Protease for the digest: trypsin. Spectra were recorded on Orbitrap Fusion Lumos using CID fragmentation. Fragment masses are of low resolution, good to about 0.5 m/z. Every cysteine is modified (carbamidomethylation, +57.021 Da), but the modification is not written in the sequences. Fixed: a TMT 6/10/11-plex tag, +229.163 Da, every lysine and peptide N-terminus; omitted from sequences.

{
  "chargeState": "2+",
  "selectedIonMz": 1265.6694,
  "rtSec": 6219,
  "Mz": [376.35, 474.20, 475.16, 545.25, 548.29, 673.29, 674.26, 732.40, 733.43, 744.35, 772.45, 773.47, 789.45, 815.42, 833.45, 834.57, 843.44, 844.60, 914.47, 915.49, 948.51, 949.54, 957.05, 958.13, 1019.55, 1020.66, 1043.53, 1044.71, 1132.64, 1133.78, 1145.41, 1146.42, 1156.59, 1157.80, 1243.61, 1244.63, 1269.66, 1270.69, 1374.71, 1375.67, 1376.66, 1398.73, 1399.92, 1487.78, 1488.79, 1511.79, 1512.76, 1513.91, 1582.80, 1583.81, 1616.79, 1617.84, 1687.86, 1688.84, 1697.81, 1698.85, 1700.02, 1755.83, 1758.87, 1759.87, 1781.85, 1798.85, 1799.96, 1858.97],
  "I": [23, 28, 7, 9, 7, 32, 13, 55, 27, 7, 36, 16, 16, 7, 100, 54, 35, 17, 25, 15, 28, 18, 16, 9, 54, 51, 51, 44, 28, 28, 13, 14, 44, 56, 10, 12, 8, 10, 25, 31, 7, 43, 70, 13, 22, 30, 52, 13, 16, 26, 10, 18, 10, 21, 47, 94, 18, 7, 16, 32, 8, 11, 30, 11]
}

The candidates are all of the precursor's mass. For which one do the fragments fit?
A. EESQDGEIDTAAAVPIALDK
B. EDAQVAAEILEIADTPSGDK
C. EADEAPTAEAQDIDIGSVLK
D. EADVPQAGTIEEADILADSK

It's B: EDAQVAAEILEIADTPSGDK. Tally of matched b and y ions: 2 for A, 27 for B, 7 for C and 2 for D.

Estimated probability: 99%
Matched peaks:
  376.35 y1
  474.20 b2
  475.16 b2 isotope
  545.25 b3
  548.29 y3
  673.29 b4
  674.26 b4 isotope
  732.40 y5
  733.43 y5 isotope
  772.45 b5
  773.47 b5 isotope
  833.45 y6
  834.57 y6 isotope
  843.44 b6
  914.47 b7
  915.49 b7 isotope
  948.51 y7
  949.54 y7 isotope
  1019.55 y8
  1043.53 b8
  1132.64 y9
  1156.59 b9
  1243.61 y10-H2O
  1244.63 y10-NH3
  1269.66 b10
  1374.71 y11
  1398.73 b11
  1487.78 y12
  1511.79 b12
  1582.80 b13
  1616.79 y13
  1687.86 y14
  1697.81 b14
  1758.87 y15
  1781.85 b15-NH3
  1798.85 b15